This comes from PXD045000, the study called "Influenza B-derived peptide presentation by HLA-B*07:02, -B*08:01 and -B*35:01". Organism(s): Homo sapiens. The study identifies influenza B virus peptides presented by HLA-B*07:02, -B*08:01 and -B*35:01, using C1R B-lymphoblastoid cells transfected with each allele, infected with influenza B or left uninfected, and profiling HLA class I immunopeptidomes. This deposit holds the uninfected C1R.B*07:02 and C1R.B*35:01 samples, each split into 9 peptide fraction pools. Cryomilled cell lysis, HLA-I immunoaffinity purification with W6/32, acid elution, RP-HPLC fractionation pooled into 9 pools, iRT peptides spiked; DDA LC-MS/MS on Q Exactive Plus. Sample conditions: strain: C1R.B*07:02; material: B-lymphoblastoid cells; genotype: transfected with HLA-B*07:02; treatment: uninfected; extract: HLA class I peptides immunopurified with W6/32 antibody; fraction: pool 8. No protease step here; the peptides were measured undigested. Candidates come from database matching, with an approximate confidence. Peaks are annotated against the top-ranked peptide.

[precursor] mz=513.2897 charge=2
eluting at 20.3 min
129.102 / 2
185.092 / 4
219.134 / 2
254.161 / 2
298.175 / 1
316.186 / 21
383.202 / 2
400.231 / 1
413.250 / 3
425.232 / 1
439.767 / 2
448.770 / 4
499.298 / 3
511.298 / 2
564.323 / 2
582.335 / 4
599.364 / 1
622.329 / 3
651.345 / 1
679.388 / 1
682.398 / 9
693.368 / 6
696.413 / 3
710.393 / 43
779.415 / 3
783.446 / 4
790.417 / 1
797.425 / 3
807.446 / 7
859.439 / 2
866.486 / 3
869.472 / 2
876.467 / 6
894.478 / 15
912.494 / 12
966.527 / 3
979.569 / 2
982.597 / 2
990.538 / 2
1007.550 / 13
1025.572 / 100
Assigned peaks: precursor = 1025.572, b_6 = 710.393, y_3 = 316.186, b_8 = 894.478, a_6 = 682.398, b_7 = 807.446, b_6-NH3 = 693.368, b_8-H2O = 876.467, b_5 = 582.335, a_8 = 866.486, y_2 = 219.134, b_3 = 383.202, b_5-H2O = 564.323, b_2 = 254.161, b_4 = 511.298, y_8 = 869.472, b_7-NH3 = 790.417, PEKAQP internal = 651.345, y_3-H2O = 298.175
Interpretation: RPEKAQPSL, probability 0.99
Explained intensity: 75% | Protein match: PH and SEC7 domain-containing protein 4 (PSD4, Q8NDX1) | Protein's organism: Homo sapiens | Order not fixed by the main ion series: none